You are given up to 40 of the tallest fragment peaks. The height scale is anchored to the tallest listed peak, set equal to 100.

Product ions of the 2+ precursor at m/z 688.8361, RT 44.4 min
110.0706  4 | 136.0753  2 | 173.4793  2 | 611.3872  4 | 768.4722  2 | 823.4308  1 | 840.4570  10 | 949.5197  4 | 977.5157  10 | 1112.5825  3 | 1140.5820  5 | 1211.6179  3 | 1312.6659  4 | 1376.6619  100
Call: RILLDNDHYAM(ox) - 99%
Monoisotopic mass: 1375.6554 Da; Bonds covered: 5 of 10; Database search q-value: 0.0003; Source protein: Lon protease homolog 2, peroxisomal (LONP2, Q86WA8); Organism: Homo sapiens
Peak annotations: 1376.6619 is precursor | 977.5157 is b8 | 840.4570 is b7 | 1140.5820 is b9 | 611.3872 is b5 | 110.0706 is immonium H | 949.5197 is a8 | 1211.6179 is b10 | 1112.5825 is a9 | 136.0753 is immonium Y | 823.4308 is b7-NH3

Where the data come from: Taxon: Homo sapiens. Measurement was carried out with no protease digestion. Run on Orbitrap Fusion.